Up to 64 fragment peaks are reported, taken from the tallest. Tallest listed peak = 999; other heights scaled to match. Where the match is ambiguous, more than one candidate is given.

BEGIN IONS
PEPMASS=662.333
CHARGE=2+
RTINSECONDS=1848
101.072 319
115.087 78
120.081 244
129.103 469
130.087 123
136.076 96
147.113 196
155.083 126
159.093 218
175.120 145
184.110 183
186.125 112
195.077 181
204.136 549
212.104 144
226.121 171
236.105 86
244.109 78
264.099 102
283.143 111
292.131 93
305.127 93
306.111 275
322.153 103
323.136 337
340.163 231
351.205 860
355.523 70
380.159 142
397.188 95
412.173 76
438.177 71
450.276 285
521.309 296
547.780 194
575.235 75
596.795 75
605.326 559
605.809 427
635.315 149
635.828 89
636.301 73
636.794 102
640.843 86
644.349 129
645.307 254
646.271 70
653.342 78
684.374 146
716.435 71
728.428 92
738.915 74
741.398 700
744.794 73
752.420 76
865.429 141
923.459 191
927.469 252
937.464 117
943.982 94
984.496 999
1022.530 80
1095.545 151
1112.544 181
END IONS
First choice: NPQGWGYAVFGK (0.99)
Molecular formula: C63H86N16O16
Monoisotopic mass: 1322.6408 Da
Share of listed intensity explained: 65%
Bonds covered: 10 of 11
Source protein: Peptidyl-prolyl cis-trans isomerase (C3Y92_08645, A0A4P6I0N0)
Neutral mass: 1322.651 Da
Peak assignments: {"y1": 147.113, "y2": 204.136, "y3": 351.205, "y4": 450.276, "y5": 521.309, "y6": 684.374, "y7": 741.398, "y8": 927.469, "y9": 984.496, "y10": 1112.544, "b2": 212.104, "b3": 340.163, "b4": 397.188, "y1-H2O": 129.103, "y1-NH3": 130.087, "y2-H2O": 186.125, "y10-NH3": 1095.545, "y11-NH3++": 596.795, "b2-NH3": 195.077, "b3-H2O": 322.153, "b3-NH3": 323.136, "b4-NH3": 380.159, "a2": 184.110, "int. PQ": 226.121, "int. GW": 244.109, "int. PQG": 283.143, "int. GYA": 292.131, "immonium Q": 101.072, "immonium F": 120.081, "immonium Y": 136.076, "immonium W": 159.093}

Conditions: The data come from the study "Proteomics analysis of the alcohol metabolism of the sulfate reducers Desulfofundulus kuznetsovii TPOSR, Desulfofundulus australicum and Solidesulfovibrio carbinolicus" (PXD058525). Sample conditions: material: cells; genotype: wild type; treatment: electron donor: ethanol; dose: 20 mM; medium: sulfate basal medium with cobalt and vitamin B12; time: mid-exponential phase. Protease used: trypsin. How were the spectra acquired? On Orbitrap Exploris 480, using HCD.